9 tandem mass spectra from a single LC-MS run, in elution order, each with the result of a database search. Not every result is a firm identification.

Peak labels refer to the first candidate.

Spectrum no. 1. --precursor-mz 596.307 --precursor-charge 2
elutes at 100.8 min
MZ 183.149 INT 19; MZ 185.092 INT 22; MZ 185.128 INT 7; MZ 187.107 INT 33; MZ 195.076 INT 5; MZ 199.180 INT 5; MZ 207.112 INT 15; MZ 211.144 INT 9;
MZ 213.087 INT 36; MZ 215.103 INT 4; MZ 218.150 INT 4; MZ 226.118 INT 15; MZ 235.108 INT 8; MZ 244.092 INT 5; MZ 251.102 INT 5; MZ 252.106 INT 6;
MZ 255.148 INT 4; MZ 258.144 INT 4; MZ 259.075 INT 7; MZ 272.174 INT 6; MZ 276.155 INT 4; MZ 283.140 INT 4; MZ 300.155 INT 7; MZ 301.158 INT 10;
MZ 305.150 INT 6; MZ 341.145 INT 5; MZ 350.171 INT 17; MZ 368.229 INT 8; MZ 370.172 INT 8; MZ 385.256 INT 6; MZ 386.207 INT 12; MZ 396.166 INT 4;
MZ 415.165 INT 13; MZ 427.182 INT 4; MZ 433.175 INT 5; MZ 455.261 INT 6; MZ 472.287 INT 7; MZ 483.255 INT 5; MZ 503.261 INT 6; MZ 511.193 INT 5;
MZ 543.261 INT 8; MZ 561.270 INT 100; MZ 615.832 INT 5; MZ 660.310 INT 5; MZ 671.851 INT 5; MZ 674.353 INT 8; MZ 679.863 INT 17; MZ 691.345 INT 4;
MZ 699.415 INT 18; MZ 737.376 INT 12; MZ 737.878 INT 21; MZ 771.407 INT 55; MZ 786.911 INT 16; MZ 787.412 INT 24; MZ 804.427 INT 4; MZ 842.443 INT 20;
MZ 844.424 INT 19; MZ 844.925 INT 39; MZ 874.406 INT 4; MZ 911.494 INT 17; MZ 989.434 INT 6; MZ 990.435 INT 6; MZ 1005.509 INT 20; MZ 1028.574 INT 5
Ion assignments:
- 187.11: b2
- 258.14: y2-18
- 276.16: y2
- 350.17: b3
- 386.21: y7^2+
- 415.17: int. PGME
- 503.26: y9^2+
- 543.26: y5-18
- 561.27: y5
- 674.35: y6
- 771.41: y7
- 842.44: y8
- 1005.51: y9
Interpretation: SVYAPLPGMEK (prob. 99%)

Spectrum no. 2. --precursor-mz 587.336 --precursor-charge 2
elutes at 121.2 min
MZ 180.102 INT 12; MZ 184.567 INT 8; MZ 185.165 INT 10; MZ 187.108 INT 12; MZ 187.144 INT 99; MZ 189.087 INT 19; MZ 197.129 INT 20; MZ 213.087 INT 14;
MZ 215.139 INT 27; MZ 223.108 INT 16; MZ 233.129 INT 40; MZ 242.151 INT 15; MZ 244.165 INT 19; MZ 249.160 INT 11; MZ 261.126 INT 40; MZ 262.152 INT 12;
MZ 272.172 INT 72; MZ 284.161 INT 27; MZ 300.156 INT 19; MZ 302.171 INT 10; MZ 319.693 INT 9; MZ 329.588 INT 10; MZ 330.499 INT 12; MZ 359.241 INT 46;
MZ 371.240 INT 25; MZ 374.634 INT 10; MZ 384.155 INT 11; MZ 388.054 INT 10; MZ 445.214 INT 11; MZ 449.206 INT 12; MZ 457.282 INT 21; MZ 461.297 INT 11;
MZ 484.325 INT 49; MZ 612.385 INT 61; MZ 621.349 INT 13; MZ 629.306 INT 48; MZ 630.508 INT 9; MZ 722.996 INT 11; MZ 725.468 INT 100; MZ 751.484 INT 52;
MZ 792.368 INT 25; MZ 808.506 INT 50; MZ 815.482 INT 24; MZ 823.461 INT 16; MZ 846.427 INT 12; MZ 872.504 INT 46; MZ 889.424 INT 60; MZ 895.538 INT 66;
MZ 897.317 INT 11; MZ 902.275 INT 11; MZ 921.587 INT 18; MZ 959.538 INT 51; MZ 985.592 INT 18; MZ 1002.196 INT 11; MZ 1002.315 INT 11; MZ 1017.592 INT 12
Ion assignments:
- 189.09: b2
- 272.17: y2
- 284.16: b3-18
- 302.17: b3
- 371.24: y3
- 449.21: b4
- 484.33: y4
- 612.39: y5
- 725.47: y6
- 808.51: y7-64
- 872.50: y7
- 921.59: y8-64
- 985.59: y8
Interpretation: STLM[+15.9949]LQLVPR (prob. 99%)

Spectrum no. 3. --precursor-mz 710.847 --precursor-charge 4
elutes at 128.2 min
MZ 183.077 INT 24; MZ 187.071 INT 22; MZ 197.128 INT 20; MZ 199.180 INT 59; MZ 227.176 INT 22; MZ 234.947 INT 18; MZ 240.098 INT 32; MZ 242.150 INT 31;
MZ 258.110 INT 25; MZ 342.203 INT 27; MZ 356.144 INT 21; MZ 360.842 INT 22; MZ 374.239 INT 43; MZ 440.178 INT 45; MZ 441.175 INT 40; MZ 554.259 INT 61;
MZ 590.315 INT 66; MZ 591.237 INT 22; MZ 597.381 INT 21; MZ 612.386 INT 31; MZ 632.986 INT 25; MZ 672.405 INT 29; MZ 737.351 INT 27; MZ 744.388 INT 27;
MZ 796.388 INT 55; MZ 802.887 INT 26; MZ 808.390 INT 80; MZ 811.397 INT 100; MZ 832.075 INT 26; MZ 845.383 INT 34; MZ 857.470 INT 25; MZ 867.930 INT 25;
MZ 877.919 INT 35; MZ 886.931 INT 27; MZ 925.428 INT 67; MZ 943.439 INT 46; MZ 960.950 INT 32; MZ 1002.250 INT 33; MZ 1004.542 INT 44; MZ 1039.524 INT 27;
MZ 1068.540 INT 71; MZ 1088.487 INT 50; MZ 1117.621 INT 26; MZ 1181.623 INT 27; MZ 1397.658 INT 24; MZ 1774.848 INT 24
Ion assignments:
- 183.08: b2-18
- 240.10: int. EQ-18
- 242.15: int. QL
- 258.11: int. EQ
- 374.24: y4
- 440.18: b4-18
- 441.18: int. SSEH
- 590.32: y6
- 737.35: y7
- 744.39: y8-64
- 796.39: b7-18
- 802.89: y15-17^2+
- 808.39: y8
- 811.40: y15^2+
- 857.47: y9-64
- 877.92: b15-18^2+
- 886.93: b15^2+
- 925.43: b8-18
- 943.44: b8
- 1004.54: y10-64
- 1068.54: y10
- 1088.49: b9-18
- 1117.62: y11-64
- 1181.62: y11
Interpretation: EAEQLKDEYISSEHLFIAM[+15.9949]SEAGVK (prob. 90%)

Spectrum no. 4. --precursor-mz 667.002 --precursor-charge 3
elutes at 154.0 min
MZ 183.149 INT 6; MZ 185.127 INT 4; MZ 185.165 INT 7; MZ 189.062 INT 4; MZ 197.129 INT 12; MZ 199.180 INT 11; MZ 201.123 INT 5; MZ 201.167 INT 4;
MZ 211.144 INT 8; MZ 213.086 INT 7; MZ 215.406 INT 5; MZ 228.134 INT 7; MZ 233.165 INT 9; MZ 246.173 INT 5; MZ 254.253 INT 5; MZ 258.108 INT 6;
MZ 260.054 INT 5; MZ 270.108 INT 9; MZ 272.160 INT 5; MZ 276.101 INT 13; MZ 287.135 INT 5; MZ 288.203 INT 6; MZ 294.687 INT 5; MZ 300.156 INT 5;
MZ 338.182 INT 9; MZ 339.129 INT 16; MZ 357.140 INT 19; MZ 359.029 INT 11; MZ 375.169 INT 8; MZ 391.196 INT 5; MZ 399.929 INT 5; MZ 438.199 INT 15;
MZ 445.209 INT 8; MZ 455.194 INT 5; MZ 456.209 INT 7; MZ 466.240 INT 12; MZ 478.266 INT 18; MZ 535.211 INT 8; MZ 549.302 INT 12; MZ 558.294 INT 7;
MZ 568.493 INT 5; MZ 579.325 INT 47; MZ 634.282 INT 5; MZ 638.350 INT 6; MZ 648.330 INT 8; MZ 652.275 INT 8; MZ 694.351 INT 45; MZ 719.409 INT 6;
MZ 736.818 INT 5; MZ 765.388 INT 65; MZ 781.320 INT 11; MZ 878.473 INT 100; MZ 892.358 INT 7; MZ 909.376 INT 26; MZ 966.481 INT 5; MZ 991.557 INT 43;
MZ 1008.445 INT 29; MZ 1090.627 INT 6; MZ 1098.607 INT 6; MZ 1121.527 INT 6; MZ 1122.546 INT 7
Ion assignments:
- 185.13: int. LA
- 228.13: int. QV
- 258.11: int. EQ
- 276.10: b3
- 300.16: int. LAD
- 338.18: y2
- 375.17: b4
- 466.24: y3
- 535.21: int. NYEQ
- 579.33: y4
- 652.28: b6
- 694.35: y5
- 765.39: y6
- 781.32: b7
- 878.47: y7
- 892.36: b8-17
- 909.38: b8
- 991.56: y8
- 1008.45: b9
- 1090.63: y9
- 1121.53: b10
Interpretation: AGM[+15.9949]VNYEQVILADIQYR (prob. 99%)

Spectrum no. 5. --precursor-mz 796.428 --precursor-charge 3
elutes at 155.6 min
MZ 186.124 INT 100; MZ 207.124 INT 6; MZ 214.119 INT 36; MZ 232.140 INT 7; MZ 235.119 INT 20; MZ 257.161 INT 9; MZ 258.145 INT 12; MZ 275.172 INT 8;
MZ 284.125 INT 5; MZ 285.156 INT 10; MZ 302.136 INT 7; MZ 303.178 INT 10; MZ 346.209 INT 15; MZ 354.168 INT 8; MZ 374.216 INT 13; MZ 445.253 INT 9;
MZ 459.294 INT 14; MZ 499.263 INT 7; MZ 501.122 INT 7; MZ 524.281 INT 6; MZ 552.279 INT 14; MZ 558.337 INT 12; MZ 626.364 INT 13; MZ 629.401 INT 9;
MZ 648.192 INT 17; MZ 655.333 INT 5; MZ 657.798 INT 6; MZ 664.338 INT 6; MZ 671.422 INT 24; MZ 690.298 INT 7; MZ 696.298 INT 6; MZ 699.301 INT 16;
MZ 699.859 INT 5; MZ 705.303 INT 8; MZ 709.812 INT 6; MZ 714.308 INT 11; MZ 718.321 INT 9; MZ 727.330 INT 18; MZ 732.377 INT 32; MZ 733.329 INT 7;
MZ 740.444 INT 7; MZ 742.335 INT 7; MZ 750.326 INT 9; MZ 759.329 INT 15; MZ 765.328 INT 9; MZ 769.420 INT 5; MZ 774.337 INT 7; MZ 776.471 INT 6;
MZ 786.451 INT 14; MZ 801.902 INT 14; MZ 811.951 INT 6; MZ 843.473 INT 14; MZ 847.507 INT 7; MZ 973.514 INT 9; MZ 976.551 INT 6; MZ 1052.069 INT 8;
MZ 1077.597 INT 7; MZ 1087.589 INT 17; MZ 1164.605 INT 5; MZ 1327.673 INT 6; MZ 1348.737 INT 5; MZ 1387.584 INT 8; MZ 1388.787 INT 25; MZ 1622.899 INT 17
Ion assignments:
- 186.12: a2
- 207.12: int. HP-28
- 214.12: b2
- 235.12: int. HP
- 257.16: a3
- 258.15: y2-17
- 275.17: y2
- 284.13: int. AET-18
- 285.16: b3
- 302.14: int. AET
- 346.21: y3
- 459.29: y4
- 629.40: y6
- 776.47: y7
- 811.95: y15^2+
- 847.51: y8
- 976.55: y9
- 1052.07: y19^2+
- 1077.60: y10
- 1087.59: y20^2+
- 1388.79: y13
- 1622.90: y15
Interpretation: NVAETIHPHPTLTEAFGILAQK (prob. 99%)

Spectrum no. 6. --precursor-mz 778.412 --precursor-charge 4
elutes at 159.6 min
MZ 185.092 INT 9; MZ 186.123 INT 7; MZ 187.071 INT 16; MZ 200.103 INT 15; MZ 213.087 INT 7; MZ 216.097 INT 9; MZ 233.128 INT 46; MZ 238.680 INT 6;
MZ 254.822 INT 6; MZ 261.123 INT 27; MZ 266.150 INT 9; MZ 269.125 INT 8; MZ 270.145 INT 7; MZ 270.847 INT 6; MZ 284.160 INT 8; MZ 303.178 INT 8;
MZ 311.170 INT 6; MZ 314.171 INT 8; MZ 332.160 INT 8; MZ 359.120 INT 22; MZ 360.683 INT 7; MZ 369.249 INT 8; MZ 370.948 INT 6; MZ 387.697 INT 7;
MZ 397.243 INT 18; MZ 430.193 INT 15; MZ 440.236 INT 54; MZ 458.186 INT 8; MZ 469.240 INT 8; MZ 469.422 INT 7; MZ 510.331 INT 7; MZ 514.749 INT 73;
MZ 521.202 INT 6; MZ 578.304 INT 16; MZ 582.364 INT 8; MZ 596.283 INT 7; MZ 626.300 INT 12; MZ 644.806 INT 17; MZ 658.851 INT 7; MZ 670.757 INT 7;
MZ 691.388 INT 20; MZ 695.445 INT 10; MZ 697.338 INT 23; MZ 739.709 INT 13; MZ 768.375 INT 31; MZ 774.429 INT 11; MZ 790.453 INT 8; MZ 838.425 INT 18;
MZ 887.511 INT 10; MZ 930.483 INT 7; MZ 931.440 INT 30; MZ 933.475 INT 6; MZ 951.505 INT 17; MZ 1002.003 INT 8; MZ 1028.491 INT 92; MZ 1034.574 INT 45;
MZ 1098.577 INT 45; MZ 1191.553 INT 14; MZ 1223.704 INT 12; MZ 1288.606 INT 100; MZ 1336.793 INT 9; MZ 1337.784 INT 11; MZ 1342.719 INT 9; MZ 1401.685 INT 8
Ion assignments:
- 185.09: int. PS
- 186.12: int. GK
- 187.07: int. AD
- 200.10: b3
- 216.10: int. TN
- 233.13: int. PY-28
- 261.12: int. PY
- 266.15: int. PSV-18
- 269.13: b4-18
- 284.16: int. PSV
- 303.18: y2
- 314.17: int. LAE
- 332.16: int. PYA
- 397.24: int. PSVL
- 440.24: y3
- 469.24: b6-18
- 510.33: int. PSVLI
- 514.75: y9^2+
- 596.28: y10^2+
- 626.30: y5
- 644.81: y11^2+
- 697.34: y6
- 768.38: y7
- 931.44: y8
- 1028.49: y9
- 1191.55: y10
- 1288.61: y11
- 1401.69: y12
Interpretation: AGASSLAELTNLGKPSVLIPYPYAAADHQR (prob. 90%)

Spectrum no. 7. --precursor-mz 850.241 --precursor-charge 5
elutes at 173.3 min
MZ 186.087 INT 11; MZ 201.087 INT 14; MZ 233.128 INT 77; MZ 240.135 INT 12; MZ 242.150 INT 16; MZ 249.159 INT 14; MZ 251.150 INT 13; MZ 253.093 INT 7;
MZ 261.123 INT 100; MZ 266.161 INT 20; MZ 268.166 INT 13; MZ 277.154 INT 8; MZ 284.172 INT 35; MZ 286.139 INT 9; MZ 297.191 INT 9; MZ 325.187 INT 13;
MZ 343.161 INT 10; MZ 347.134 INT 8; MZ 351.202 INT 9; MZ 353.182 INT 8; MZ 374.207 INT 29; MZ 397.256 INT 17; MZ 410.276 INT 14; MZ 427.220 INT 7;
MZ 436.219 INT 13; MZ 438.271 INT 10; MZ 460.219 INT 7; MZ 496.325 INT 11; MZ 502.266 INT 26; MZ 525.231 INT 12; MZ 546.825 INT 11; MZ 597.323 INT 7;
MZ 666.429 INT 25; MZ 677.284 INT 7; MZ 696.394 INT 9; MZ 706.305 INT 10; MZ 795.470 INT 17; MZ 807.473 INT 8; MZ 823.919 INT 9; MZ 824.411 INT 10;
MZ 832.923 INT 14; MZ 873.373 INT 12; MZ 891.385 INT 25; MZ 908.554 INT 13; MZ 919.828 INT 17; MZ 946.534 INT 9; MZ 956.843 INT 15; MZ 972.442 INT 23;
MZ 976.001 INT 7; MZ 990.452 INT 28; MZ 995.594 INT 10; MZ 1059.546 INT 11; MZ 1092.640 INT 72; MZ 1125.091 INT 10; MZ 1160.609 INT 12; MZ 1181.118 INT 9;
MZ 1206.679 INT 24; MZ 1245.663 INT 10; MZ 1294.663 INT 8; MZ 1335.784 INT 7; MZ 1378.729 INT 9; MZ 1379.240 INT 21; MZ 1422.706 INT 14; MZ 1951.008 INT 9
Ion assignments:
- 201.09: b2
- 242.15: int. ALG
- 266.16: y2-18
- 268.17: int. PGL
- 284.17: y2
- 286.14: int. LGD
- 325.19: int. QVP
- 343.16: int. LGDG
- 353.18: b4-18
- 374.21: int. PYI
- 397.26: y3
- 427.22: int. PSIE
- 438.27: int. PGLGL
- 496.33: y4
- 502.27: int. PYIQ
- 525.23: b6-18
- 546.83: y10^2+
- 597.32: int. PSIEGL
- 666.43: y6
- 706.31: b7
- 795.47: y7
- 873.37: b9-18
- 891.39: b9
- 908.55: y8
- 972.44: b10-18
- 990.45: b10
- 995.59: y9
- 1092.64: y10
- 1206.68: y11
- 1378.73: y26^2+
- 1379.24: y26^2+ M+1
Interpretation: EALGDGYGQVPYIQPGLGLANLAHDAYEKNPSIEGLVLHK (prob. 90%)

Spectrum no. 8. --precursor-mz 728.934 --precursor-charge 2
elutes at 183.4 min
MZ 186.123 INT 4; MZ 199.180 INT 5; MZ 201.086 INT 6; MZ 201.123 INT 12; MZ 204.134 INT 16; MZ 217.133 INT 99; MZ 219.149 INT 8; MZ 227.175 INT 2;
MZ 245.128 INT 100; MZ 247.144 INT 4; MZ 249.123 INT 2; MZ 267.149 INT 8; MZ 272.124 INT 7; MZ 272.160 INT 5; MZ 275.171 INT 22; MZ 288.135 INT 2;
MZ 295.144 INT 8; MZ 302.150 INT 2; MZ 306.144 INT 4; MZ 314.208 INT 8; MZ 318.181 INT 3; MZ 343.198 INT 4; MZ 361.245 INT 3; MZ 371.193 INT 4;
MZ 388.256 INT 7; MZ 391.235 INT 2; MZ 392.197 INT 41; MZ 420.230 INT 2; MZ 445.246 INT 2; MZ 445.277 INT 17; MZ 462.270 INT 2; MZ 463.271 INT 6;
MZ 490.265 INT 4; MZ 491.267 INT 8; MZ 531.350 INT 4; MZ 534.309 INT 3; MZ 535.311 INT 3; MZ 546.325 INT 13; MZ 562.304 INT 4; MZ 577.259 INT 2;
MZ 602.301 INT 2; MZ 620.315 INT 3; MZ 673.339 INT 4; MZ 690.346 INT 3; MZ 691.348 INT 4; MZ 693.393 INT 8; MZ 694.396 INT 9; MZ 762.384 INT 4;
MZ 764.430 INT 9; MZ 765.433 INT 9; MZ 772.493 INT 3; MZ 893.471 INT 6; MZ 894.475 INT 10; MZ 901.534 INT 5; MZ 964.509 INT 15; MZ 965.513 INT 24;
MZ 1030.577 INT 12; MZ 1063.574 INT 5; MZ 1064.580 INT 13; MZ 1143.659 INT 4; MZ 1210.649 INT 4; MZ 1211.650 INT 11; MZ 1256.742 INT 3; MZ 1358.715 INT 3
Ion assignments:
- 201.12: b2
- 314.21: b3
- 361.25: y3
- 531.35: y5
- 772.49: y7
- 901.53: y8
- 1030.58: y9
- 1143.66: y10
- 1256.74: y11
Interpretation: SILIEELQGLLTK (prob. 90%)

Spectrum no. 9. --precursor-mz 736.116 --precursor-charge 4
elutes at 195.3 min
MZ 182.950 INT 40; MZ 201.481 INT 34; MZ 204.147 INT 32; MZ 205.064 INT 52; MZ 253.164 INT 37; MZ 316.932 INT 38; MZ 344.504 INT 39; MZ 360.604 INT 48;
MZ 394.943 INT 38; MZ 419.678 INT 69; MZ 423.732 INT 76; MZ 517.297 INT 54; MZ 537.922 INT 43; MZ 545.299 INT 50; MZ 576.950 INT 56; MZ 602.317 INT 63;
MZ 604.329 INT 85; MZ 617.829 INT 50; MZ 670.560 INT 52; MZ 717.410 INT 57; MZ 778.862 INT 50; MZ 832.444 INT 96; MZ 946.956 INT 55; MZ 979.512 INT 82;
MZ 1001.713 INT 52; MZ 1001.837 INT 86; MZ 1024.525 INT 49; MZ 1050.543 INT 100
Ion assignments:
- 205.06: b2
- 517.30: y5
- 604.33: y6
- 717.41: y7
- 832.44: y8
- 979.51: y9
- 1050.54: y10
Interpretation: M[+15.9949]GSNMVEHLLELGHEVVAFDLSAEAVK (prob. 75%); or MGSNM[+15.9949]VEHLLELGHEVVAFDLSAEAVK (prob. 10%)
Same sequence; the site is what is uncertain.

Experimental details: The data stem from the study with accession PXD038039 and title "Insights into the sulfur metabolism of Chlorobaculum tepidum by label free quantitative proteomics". Sample species: Chlorobaculum tepidum TLS. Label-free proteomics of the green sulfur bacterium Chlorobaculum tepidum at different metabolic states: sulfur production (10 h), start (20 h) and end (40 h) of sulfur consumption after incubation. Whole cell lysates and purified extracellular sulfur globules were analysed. Experimental condition: material: whole cell lysate; time: 40 hours post incubation. Protein digestion was performed with trypsin. MS/MS fragmentation: HCD.